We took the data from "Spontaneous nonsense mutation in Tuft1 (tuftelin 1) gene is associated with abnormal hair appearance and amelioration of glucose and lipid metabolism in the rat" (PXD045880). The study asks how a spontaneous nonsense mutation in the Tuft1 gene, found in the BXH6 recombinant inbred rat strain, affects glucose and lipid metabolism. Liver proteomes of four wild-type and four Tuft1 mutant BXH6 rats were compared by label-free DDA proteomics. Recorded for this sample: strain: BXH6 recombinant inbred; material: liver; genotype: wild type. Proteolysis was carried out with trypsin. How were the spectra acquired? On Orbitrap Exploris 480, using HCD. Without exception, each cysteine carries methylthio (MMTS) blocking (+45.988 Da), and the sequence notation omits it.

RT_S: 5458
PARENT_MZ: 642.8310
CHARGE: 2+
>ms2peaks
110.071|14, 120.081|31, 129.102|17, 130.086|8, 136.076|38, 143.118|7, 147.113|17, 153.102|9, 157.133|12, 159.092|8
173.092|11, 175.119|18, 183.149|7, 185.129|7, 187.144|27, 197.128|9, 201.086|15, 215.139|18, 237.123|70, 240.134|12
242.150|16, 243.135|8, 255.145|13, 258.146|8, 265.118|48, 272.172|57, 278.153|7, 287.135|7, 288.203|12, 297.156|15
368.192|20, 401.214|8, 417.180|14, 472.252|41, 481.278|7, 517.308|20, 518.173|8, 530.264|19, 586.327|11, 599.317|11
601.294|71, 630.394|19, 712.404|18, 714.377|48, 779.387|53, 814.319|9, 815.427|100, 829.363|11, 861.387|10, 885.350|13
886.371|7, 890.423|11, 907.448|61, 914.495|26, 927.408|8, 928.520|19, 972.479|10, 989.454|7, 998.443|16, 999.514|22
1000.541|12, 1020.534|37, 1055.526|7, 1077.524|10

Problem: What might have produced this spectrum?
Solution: TYIQCIAAISR (confidence 0.99)

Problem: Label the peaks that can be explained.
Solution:
| m/z | ion |
|---|---|
| 175.12 | y1 |
| 517.31 | y5 |
| 630.39 | y6 |
| 779.39 | y7 |
| 907.45 | y8 |
| 1020.53 | y9 |
| 265.12 | b2 |
| 890.42 | y8-NH3 |
| 237.12 | a2 |
| 136.08 | imm(Y) |

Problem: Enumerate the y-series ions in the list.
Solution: y1, y5, y6, y7, y8 and y9.

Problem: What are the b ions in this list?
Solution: b2.